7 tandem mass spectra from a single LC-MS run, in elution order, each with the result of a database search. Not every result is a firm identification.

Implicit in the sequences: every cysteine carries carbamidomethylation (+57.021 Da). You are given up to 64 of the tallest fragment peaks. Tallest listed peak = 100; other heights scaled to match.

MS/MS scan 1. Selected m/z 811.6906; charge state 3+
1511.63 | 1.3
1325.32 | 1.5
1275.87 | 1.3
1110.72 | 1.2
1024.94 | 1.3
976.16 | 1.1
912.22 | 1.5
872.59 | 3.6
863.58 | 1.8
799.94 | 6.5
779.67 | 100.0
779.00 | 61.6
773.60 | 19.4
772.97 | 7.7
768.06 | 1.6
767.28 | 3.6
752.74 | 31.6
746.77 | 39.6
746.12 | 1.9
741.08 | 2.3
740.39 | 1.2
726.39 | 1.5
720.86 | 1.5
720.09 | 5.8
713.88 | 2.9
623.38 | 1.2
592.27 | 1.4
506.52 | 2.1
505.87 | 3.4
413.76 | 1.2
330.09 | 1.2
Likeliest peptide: RGASAS[Phospho]PQGRQS[Phospho]PS[Phospho]PSTRPIR (less likely); alternatively RGAS[Phospho]ASPQGRQS[Phospho]PS[Phospho]PSTRPIR (less likely); alternatively RGAS[Phospho]AS[Phospho]PQGRQSPS[Phospho]PSTRPIR (less likely); alternatively RGAS[Phospho]AS[Phospho]PQGRQS[Phospho]PSPSTRPIR (less likely)
Precursor neutral mass: 2432.050 Da
Peak annotations (first sequence):
ion	m/z
prec-H3PO4+++	779.00
y13++	799.94
y19+++	741.08

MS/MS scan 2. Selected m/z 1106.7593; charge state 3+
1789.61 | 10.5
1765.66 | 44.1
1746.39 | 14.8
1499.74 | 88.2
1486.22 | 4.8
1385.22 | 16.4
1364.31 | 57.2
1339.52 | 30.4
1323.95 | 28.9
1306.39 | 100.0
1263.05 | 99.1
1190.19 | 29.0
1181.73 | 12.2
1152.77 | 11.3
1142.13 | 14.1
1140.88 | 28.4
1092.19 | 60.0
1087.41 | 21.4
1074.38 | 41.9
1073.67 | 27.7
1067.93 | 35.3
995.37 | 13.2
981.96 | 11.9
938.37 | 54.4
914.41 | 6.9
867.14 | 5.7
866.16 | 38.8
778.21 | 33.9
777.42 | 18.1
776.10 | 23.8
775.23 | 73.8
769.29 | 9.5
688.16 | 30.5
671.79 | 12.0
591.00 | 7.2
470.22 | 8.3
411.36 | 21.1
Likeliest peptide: NNPES[Phospho]DEET[Phospho]NTDEETEQSAVYSPSANTAK isolated at M+1 (less likely); alternatively NNPES[Phospho]DEETNT[Phospho]DEETEQSAVYSPSANTAK isolated at M+1 (less likely); alternatively NNPES[Phospho]DEETNTDEETEQS[Phospho]AVYSPSANTAK isolated at M+1 (less likely); alternatively NNPESDEET[Phospho]NT[Phospho]DEETEQSAVYSPSANTAK isolated at M+1 (less likely)
Precursor neutral mass: 3317.256 Da (M+1 peak)
Peak annotations (first sequence):
ion	m/z
b22-H2O++	1306.39
b21-H2O++	1263.05
b26++	1499.74
y8	775.23
b19-H3PO4++	1092.19
b23++	1364.31
y9	938.37
b7	866.16
y7	688.16
y24-H2O++	1339.52
b20++	1190.19
b19++	1140.88
prec-H3PO4+++	1073.67
y8 isotope	776.10
y15++	777.42
b14-H2O	1746.39
b8	995.37
b20-H2O++ or b20-NH3++	1181.73
y21-H2O++	1152.77
b13-H3PO4++ or y15-NH3++	769.29
y9++	470.22
y6	591.00
b7 isotope	867.14

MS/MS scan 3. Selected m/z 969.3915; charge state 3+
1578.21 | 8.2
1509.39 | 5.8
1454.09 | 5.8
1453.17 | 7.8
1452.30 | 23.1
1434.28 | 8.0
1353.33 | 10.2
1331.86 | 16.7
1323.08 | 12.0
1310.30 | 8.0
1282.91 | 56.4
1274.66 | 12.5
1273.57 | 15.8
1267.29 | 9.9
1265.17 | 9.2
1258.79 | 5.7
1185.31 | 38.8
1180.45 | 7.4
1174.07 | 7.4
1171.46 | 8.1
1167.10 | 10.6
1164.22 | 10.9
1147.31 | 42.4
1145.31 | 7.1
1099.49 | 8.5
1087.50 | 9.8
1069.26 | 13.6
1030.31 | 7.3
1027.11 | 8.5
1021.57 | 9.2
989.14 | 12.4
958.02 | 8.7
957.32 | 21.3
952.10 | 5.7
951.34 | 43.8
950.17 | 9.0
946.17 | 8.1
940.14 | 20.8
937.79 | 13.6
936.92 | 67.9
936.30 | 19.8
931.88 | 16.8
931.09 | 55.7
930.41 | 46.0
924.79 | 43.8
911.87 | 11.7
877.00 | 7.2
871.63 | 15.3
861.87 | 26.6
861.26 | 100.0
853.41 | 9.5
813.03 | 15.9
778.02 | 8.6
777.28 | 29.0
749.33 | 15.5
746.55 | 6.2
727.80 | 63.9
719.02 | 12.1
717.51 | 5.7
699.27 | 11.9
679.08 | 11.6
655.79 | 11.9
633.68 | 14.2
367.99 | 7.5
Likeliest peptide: TASISSS[Phospho]PSEGTPAVGSYGCT[Phospho]PQS[Phospho]LPK (about even); alternatively TASISSSPS[Phospho]EGTPAVGSYGCT[Phospho]PQS[Phospho]LPK (less likely); alternatively TASISS[Phospho]SPSEGTPAVGSYGCT[Phospho]PQS[Phospho]LPK (less likely); alternatively TASIS[Phospho]SSPSEGTPAVGSYGCT[Phospho]PQS[Phospho]LPK (less likely)
Precursor neutral mass: 2905.153 Da
Peak annotations (first sequence):
ion	m/z
y15++	861.26
prec-H3PO4+++	936.92
y12++	727.80
b25-H3PO4++	1282.91
y7	930.41
y9	1147.31
b12	1185.31
y13++	777.28
b20-H3PO4++ or y17++	940.14
b25++ or b26-H3PO4++	1331.86
y14++	813.03
y6	749.33
b20++	989.14
b25-H2O++	1323.08
y10++	655.79
y11++	699.27
y16++	911.87
b14	1353.33
y23++	1267.29
b12-H3PO4	1087.50
y21-H2O++	1171.46
y10	1310.30
y21++	1180.45
b21-H3PO4++	1030.31
b16-H2O++	746.55
b16	1509.39

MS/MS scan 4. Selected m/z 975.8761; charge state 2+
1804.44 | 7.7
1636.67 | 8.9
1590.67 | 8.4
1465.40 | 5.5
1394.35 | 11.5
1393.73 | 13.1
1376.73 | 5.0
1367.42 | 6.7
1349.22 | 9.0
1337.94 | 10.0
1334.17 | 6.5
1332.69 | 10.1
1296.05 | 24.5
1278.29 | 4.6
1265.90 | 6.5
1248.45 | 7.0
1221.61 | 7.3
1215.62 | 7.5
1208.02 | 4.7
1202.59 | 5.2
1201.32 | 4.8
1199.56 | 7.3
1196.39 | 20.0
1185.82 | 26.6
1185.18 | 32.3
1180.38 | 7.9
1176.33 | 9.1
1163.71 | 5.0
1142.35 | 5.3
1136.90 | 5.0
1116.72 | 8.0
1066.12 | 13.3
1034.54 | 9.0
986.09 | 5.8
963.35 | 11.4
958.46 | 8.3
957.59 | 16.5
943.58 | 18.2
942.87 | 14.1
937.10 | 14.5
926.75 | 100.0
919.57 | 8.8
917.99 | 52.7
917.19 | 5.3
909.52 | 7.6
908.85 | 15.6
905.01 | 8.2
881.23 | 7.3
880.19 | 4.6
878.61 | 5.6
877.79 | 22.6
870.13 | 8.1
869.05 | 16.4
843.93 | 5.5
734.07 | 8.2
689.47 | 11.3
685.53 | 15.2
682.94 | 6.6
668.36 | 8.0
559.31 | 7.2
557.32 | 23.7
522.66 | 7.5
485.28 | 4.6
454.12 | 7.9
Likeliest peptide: FS[Phospho]SSS[Phospho]VSGS[Phospho]SLQPALEK (less likely); alternatively FS[Phospho]S[Phospho]SS[Phospho]VSGSSLQPALEK (less likely); alternatively FS[Phospho]SSS[Phospho]VSGSS[Phospho]LQPALEK (less likely); alternatively FS[Phospho]SSS[Phospho]VS[Phospho]GSSLQPALEK (less likely)
Precursor neutral mass: 1949.738 Da
Peak annotations (first sequence):
ion	m/z
prec-H3PO4++	926.75
y5	557.32
y11	1196.39
y6	685.53
b9	1066.12
b12	1394.35
y9-H2O	1034.54
y15	1636.67
y6-NH3	668.36
b16	1804.44
b8-H2O	881.23
b11-H2O	1248.45
y13-H3PO4++	682.94

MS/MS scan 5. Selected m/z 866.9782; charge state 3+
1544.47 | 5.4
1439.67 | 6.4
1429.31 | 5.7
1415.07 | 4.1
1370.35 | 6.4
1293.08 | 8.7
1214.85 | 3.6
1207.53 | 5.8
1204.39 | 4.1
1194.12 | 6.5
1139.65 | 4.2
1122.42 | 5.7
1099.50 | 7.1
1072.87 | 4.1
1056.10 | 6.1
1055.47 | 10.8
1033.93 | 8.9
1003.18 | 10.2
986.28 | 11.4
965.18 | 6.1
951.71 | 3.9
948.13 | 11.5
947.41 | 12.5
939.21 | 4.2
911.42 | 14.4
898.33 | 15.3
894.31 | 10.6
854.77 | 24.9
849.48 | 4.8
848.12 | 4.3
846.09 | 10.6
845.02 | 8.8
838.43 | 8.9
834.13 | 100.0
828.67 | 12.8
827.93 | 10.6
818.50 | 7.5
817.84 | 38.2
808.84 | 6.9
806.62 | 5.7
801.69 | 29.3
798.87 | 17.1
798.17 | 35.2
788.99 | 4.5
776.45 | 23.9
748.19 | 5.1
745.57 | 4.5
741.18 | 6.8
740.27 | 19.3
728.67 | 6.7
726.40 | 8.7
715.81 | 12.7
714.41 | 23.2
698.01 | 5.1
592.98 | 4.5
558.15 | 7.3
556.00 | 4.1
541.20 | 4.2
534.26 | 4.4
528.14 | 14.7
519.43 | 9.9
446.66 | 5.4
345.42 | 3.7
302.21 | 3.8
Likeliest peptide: EMDESLANLS[Phospho]EDEYYS[Phospho]EEER isolated at M+1 (more likely than not); alternatively EMDESLANLS[Phospho]EDEYY[Phospho]SEEER isolated at M+1 (less likely); alternatively EMDESLANLS[Phospho]EDEY[Phospho]YSEEER isolated at M+1 (less likely)
Precursor neutral mass: 2597.913 Da (M+1 peak)
Peak annotations (first sequence):
ion	m/z
prec-H3PO4+++	834.13
y11++	798.17
y12++	854.77
b7	776.45
y14-H3PO4++	898.33
y7++	528.14
y14++	947.41
y7	1055.47
y12-H2O++	846.09
b14-H2O++	845.02
y8++	592.98

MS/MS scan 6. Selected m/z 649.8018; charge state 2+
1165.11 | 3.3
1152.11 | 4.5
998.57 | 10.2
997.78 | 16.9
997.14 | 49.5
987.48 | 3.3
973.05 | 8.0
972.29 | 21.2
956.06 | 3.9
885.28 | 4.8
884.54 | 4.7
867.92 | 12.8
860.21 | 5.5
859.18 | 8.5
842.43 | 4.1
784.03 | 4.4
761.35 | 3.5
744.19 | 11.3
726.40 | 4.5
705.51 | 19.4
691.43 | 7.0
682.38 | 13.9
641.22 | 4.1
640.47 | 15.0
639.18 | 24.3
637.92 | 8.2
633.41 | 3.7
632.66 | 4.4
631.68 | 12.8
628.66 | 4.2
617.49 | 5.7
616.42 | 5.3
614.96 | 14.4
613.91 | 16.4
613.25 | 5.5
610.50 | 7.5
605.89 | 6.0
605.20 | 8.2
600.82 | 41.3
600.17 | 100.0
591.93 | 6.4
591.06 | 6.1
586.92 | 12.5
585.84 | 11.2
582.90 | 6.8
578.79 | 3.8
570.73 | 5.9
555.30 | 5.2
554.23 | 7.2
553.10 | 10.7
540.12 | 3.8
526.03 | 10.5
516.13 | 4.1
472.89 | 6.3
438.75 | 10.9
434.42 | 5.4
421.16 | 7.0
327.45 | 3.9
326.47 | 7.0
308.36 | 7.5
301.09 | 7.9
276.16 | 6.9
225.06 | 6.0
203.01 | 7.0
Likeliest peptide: IIVLDQSDLS[Phospho]D isolated at M+1 (almost certain)
Matched intensity: 29%
Precursor neutral mass: 1297.589 Da (M+1 peak)
Order not shown by the fragments: I1-V3, S7-D8, S10-D11
Peak annotations:
ion	m/z
prec-H3PO4++	600.17
y8	972.29
prec-H2O++	640.47
b6	682.38
y6	744.19
y7	859.18
y2	301.09
y2-H3PO4	203.01
y7 isotope	860.21
b8	884.54
y7-H3PO4	761.35

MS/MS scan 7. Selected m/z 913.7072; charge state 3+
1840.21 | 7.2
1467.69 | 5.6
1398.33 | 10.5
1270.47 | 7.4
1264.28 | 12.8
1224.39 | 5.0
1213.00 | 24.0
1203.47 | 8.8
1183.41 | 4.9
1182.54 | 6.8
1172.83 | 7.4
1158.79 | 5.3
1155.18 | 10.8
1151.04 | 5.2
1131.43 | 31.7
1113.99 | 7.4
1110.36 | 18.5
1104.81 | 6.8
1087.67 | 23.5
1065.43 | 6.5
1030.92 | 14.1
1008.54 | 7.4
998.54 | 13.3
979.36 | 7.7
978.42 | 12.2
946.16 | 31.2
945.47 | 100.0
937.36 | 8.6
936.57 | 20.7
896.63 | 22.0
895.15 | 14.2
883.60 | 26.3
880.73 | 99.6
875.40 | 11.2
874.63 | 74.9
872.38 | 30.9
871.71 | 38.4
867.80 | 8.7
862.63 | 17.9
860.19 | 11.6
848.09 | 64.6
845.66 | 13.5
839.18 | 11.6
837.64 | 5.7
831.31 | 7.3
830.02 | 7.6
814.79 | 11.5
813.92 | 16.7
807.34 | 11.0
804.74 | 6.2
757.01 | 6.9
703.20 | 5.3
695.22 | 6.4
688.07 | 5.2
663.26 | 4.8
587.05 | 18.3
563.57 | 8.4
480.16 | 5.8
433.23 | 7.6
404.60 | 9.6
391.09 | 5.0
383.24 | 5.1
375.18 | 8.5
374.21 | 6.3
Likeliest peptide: ALEYSNGIFDCQS[Phospho]PTS[Phospho]PFMGSLR isolated at M+2 (about even); alternatively ALEYSNGIFDCQ[Deamidated]S[Phospho]PT[Phospho]SPFMGSLR isolated at M+1 (less likely); alternatively ALEYSNGIFDCQS[Phospho]PT[Phospho]SPFMGSLR isolated at M+2 (less likely)
Precursor neutral mass: 2738.100 Da (M+2 peak)
Peak annotations (first sequence):
ion	m/z
y15++	945.47
prec-H3PO4+++	880.73
y14++	871.71
y19++	1131.43
y18++	1087.67
y15-H3PO4++	896.63
y15-H2O++	936.57
b10	1110.36
y10++	587.05
b9-NH3	978.42
y7	807.34
y7++	404.60
y20-H2O++	1203.47
y3	375.18
y5	563.57
b9-NH3 isotope	979.36
b11	1270.47
b8-NH3	831.31
b19-H3PO4++	1104.81

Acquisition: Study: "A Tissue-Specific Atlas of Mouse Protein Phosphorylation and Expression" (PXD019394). Taxon: Mus musculus. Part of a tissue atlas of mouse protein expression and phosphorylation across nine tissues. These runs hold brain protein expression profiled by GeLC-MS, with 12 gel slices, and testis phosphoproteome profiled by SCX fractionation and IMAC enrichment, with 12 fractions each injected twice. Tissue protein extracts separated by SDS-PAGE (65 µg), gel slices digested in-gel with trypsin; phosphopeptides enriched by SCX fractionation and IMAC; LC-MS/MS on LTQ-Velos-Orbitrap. The sample: run type: fraction series; material: testis; extract: phosphopeptides, SCX-IMAC enrichment; fraction: 1. Proteins were proteolysed with trypsin. MS2 fragmentation method: CID. MS2 resolution: low (0.5 m/z tolerance).